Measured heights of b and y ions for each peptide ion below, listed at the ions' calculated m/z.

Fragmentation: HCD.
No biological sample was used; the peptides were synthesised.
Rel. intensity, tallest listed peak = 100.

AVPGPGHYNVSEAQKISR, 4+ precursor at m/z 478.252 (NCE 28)
[
171.113, 13 (b2)
175.119, 2 (y1)
252.169, 2 (y4^2)
262.151, 4 (y2)
316.198, 1 (y5^2)
351.716, 8 (y6^2)
375.235, 10 (y3)
416.238, 2 (y7^2)
432.230, 2 (y11^3)
447.217, 2 (b9^2)
459.754, 8 (y8^2)
477.916, 10 (y12^3)
496.923, 2 (y13^3)
503.330, 9 (y4)
509.288, 6 (y9^2)
529.274, 36 (y14^3)
540.267, 1 (b11^2)
548.281, 43 (y15^3)
566.309, 8 (y10^2)
579.297, 5 (b17^3)
580.632, 100 (y16^3)
631.389, 5 (y5)
647.841, 8 (y11^2)
702.426, 4 (y6)
716.371, 3 (y12^2)
744.881, 1 (y13^2)
793.408, 4 (y14^2)
821.918, 5 (y15^2)
831.468, 3 (y7)
918.500, 4 (y8)
1017.569, 1 (y9)
1131.612, 1 (y10)
]

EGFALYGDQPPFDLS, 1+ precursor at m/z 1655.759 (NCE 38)
[
187.071, 8 (b2)
219.134, 3 (y2)
334.140, 20 (b3)
405.177, 11 (b4)
518.261, 4 (b5)
578.282, 22 (y5)
675.335, 100 (y6)
]

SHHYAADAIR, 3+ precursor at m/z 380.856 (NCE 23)
[
175.119, 25 (y1)
263.114, 42 (b4^2)
288.203, 31 (y2)
298.632, 88 (b5^2)
334.151, 44 (b6^2)
359.240, 47 (y3)
362.157, 55 (b3)
391.664, 25 (b7^2)
474.267, 95 (y4)
525.220, 31 (b4)
545.304, 100 (y5)
596.258, 30 (b5)
616.341, 31 (y6)
]

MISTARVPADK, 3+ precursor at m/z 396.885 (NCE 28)
[
147.113, 14 (y1)
245.132, 6 (b2)
262.140, 7 (y2)
429.246, 6 (y8^2)
430.230, 6 (y4)
464.258, 1 (b9^2)
472.762, 100 (y9^2)
529.298, 46 (y5)
529.304, 46 (y10^2)
756.436, 4 (y7)
857.484, 4 (y8)
944.516, 5 (y9)
]

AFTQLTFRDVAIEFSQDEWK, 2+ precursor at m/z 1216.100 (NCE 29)
[
147.113, 20 (y1)
333.192, 100 (y2)
462.235, 32 (y3)
577.262, 33 (y4)
792.352, 41 (y6)
939.421, 55 (y7)
1068.463, 66 (y8)
1080.547, 64 (b9)
1143.047, 31 (b19^2)
1179.616, 38 (b10)
1180.582, 19 (y19^2)
1181.547, 23 (y9)
1250.653, 43 (b11)
1252.584, 21 (y10)
1351.653, 25 (y11)
1363.737, 94 (b12)
1492.779, 67 (b13)
1639.848, 48 (b14)
1854.938, 17 (b16)
1969.965, 29 (b17)
]

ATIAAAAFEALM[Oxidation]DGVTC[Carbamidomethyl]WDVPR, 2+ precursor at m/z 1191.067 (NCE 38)
[
173.092, 9 (b2)
175.119, 36 (y1)
272.172, 100 (y2)
286.176, 20 (b3)
357.213, 26 (b4)
371.240, 95 (y3)
428.250, 18 (b5)
486.267, 18 (y4)
499.287, 14 (b6)
570.325, 6 (b7)
672.346, 16 (y5)
832.377, 17 (y6)
846.436, 3 (b9)
917.473, 3 (b10)
933.425, 28 (y7)
1032.493, 4 (y8)
1089.515, 63 (y9)
1204.542, 18 (y10)
1351.577, 6 (y11)
]